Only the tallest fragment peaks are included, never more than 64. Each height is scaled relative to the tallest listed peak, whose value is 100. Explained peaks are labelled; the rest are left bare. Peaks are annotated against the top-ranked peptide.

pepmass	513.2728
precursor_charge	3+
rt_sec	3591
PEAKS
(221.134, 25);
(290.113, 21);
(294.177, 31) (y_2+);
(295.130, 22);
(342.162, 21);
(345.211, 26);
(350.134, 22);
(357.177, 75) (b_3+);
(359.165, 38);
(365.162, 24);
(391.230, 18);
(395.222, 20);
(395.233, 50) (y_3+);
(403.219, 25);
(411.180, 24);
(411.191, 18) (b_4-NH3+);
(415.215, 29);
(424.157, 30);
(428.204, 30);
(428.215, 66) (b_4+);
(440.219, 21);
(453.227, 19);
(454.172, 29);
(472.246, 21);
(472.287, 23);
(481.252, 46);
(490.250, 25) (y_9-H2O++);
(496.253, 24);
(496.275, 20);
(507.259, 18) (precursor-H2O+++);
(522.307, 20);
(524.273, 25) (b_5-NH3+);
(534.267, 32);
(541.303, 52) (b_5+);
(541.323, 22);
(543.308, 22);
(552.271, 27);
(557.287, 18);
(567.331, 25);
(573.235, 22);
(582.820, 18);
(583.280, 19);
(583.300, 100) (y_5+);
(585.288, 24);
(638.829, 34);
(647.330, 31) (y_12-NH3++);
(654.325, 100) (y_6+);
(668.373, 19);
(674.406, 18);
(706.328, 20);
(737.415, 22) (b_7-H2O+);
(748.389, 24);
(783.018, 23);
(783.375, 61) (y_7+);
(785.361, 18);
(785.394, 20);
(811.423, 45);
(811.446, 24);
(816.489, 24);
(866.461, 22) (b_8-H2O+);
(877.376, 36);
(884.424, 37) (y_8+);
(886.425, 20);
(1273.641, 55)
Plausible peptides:
  NLEAILTEAGMTFK (prob. 0.99)
Modifications: none
Theoretical neutral mass: 1536.7858 Da
Error: +7.0 ppm
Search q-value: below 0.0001
Protein: RidA family protein (D1631_01585, A0A3M7TCN2)
Residues whose order the peaks leave open: N1-E3, G10-M11, F13-K14

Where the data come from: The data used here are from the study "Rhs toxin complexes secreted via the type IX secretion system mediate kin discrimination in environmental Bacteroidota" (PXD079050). The analysed material came from Chryseobacterium nematophagum. Experimental condition: material: culture supernatant (secreted proteins); genotype: wild type; time: overnight culture; extract: TCA precipitation. The enzyme used for digestion was trypsin. Data acquired on timsTOF HT.